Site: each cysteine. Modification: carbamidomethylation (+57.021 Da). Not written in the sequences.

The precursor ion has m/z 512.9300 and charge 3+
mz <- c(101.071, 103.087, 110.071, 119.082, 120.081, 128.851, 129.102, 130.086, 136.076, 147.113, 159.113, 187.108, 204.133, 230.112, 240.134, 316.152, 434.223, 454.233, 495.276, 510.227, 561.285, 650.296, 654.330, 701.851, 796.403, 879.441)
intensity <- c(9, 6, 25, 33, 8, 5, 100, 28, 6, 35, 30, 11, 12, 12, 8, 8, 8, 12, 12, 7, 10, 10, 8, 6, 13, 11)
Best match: TQSVEITKTDTEGK
Probability: 99%
Runners-up: none
Mass error: +0.2 ppm
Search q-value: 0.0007
Source protein: CD2-associated protein (CD2AP, Q9Y5K6)
Residues: 254-267
Observed mass: 1535.768 Da
Labelled peaks:
147.113,y1 +K
204.133,y2 +G
434.223,y4 +TE
650.296,y6 +TD
879.441,y8 +TK
561.285,y10^2 +EI
654.330,y12^2 +SV
230.112,b2 +TQ
129.102,y1-18
130.086,y1-17
187.108,y2-17
316.152,y3-17
101.071,immonium Q

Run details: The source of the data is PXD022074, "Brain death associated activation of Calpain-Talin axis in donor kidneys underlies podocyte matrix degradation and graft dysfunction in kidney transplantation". The biological source of the sample is Homo sapiens. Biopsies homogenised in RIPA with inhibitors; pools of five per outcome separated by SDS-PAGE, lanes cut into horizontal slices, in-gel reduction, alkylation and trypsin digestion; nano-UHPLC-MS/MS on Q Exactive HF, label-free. Sample details: run type: fraction series; material: kidney cortex biopsy, pooled; fraction: gel slice 09. The proteins were cleaved with trypsin. Mass spectrometer used: Q Exactive HF.